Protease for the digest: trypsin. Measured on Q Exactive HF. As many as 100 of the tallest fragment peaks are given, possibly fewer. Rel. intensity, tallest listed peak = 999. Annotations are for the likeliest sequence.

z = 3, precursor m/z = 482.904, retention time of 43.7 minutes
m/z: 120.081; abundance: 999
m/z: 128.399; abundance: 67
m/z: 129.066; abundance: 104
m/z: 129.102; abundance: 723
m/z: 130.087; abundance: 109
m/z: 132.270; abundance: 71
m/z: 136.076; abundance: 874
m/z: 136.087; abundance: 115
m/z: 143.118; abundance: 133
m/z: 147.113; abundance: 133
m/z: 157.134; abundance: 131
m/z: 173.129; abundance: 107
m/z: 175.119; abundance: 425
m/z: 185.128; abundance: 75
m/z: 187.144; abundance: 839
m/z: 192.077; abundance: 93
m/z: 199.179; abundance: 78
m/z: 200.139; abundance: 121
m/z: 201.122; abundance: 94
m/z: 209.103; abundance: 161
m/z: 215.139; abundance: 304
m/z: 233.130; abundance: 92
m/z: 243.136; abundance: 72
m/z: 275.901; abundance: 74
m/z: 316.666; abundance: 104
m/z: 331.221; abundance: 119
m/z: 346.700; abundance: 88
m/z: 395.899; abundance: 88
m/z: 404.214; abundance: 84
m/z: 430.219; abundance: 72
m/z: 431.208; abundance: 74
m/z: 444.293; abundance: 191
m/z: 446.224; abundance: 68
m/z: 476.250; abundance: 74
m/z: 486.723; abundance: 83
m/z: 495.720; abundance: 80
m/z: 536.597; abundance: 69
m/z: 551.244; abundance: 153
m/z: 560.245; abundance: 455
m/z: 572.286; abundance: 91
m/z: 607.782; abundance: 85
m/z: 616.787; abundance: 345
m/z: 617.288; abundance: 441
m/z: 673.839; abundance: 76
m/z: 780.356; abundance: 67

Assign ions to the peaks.
y1 +R at 175.119, y2 +R at 331.221, y4(2+) +WD at 316.666, y8(2+) at 495.720, y9(2+) +E at 560.245, y10(2+) +I at 616.787, b2 +TL at 215.139, y8-18(2+) at 486.723, y9-18(2+) at 551.244, y10-18(2+) at 607.782, a2 at 187.144, y10(2+) 13C at 617.288

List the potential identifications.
{"TLIEEGGDWDRR": "confident, 99%"}

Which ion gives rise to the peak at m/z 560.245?
m/z 560.245 is y9(2+): the last 9 residues (EEGGDWDRR), charge 2+.

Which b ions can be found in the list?
b2.